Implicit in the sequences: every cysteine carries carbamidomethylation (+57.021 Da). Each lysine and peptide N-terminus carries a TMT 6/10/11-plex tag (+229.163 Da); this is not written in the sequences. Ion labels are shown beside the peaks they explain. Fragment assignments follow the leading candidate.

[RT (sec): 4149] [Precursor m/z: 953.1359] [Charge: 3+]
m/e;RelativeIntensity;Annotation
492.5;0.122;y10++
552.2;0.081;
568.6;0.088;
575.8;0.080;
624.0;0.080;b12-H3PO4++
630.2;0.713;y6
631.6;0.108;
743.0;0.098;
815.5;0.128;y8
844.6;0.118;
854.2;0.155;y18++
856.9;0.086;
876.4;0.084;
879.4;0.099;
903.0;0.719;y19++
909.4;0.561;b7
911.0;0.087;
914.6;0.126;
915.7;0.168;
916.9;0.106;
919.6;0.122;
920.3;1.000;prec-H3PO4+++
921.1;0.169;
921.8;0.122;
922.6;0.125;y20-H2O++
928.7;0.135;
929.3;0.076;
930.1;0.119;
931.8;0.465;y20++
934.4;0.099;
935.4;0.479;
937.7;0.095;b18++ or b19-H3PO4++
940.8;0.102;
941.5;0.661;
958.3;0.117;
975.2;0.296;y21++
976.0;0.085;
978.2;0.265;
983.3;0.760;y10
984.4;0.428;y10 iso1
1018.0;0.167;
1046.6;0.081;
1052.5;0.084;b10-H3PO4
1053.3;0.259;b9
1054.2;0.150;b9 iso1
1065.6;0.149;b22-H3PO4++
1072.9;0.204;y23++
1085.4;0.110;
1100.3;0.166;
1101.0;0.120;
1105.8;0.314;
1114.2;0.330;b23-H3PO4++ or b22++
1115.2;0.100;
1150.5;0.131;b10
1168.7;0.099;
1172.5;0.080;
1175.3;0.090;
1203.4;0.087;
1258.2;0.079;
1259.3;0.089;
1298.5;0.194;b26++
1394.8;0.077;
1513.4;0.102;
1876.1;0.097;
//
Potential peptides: {"SSGAT(ph)PVSGPPPPSASSTPAGQPTAVSR": "more likely than not", "SS(ph)GATPVSGPPPPSASSTPAGQPTAVSR": "less likely", "S(ph)SGATPVSGPPPPSASSTPAGQPTAVSR": "less likely"}
Positional isomers that this scan does not fully resolve.

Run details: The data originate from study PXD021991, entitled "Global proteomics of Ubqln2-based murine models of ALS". The study covers Homo sapiens and Mus musculus. Experimental condition: material: hippocampus; tmt channels: Ubqln2 knockout and wild type littermates mixed; method: TMT10-plex SPS-MS3, Orbitrap Fusion; fraction: 5. Proteins were digested with trypsin. Frag. method: CID. Fragments were measured at unit resolution, so match them within 0.5 m/z.